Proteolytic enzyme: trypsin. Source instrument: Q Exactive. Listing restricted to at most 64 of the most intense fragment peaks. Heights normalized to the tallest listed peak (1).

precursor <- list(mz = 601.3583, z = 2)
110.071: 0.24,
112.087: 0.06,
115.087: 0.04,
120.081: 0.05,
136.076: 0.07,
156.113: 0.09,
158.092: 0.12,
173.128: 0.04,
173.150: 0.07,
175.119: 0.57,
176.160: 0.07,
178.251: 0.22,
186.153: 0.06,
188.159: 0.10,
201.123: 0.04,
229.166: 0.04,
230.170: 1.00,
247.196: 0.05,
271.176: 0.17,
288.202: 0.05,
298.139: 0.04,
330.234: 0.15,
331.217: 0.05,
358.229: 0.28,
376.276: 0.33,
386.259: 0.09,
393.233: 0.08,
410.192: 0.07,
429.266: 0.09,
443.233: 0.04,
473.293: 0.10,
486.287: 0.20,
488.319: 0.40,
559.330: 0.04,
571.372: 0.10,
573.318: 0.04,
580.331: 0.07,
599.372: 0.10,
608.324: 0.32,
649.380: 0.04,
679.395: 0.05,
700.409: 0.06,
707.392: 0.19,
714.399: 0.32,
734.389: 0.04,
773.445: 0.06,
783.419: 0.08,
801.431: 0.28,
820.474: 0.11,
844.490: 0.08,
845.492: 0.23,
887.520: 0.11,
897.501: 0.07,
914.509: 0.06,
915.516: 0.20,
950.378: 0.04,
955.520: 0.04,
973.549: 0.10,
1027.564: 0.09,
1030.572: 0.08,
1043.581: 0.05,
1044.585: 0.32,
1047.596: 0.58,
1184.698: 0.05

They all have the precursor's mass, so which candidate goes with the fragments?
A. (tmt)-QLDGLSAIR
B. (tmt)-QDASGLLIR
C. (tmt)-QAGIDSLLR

C, sequence (tmt)-QAGIDSLLR. In terms of matched b and y ions, the counts are 5 for A, 6 for B and 12 for C.

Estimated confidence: very high, 99%
What each peak is: 112.087 = immonium R-NH3, 158.092 = y1-NH3, 175.119 = y1, 230.170 = intact tag, 271.176 = y2-NH3, 288.202 = y2, 330.234 = a1, 358.229 = b1, 429.266 = b2, 486.287 = b3, 488.319 = y4, 571.372 = a4, 599.372 = b4, 714.399 = b5, 773.445 = y7, 783.419 = b6-H2O, 801.431 = b6, 844.490 = y8, 914.509 = b7